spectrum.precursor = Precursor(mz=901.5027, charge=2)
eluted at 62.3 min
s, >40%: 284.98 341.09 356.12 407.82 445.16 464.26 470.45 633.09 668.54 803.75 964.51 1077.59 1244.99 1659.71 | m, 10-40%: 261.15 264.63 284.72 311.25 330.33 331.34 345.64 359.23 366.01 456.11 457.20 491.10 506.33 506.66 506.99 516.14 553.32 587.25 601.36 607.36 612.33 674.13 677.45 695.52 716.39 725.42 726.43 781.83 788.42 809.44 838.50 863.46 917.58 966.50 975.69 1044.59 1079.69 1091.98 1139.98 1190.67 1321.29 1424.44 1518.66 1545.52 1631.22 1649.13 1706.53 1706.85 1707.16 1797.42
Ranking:
1. ILAAGGEILTFDQ[+0.9840]LALR (prob. 0.95)
PTMs: deamidation on Q13
Precursor error: -4.3 ppm
Matched intensity: 18%
Bond coverage: 7 of 16
Source protein: Large ribosomal subunit protein eL18 (RpL18, Q5UAS1)
Protein positions: 113-129
Observed mass: 1800.991 Da
Order not shown by the fragments: A3-E7, Q13-R17
Peak identities: y5 at 601.36; y6 at 716.39; y7 at 863.46; y8 at 964.51; y9 at 1077.59; y10 at 1190.67; y15^2+ at 788.42; b7 at 612.33; b8 at 725.42; b9 at 838.50

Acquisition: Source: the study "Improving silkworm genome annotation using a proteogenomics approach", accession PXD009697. Origin (species): Bombyx mori. Digestion of the proteins employed trypsin. These spectra were measured on LTQ Orbitrap.